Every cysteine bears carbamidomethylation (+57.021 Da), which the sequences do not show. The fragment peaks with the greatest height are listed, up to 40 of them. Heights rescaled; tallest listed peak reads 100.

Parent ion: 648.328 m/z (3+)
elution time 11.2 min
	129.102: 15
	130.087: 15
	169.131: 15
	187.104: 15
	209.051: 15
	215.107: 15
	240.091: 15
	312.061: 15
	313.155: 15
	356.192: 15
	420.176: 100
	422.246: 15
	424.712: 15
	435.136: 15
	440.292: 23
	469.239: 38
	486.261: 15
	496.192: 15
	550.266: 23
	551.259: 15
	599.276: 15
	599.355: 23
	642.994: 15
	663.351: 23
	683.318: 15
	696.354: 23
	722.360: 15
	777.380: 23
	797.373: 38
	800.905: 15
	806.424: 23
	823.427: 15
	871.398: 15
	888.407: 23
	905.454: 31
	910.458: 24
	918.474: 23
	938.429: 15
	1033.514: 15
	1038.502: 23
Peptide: DVKPDQNLQQNLQM[Oxidation]QK (90%)
Mods: oxidation on M14 | Calculated monoisotopic mass: 1941.9578 Da | Intensity explained: 45% | Bond coverage: 7 of 15 | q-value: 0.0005 | Observed mass: 1941.962 Da
Peak labels: 129.102 [y1-H2O]; 130.087 [y1-NH3]; 187.104 [a2]; 356.192 [internal QNL]; 422.246 [b4-H2O]; 469.239 [internal KPDQ]; 550.266 [y4]; 599.355 [y5-CH4SO]; 663.351 [y5]; 777.380 [y6]; 797.373 [b7]; 800.905 [y13(2+)]; 888.407 [y7-NH3]; 905.454 [y7]; 910.458 [b8]; 1033.514 [y8]; 1038.502 [b9]

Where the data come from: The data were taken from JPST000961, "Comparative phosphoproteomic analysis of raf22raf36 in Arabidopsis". Taxon: Arabidopsis thaliana. Peptides were produced with trypsin as the protease. Analysis was carried out on TripleTOF 5600.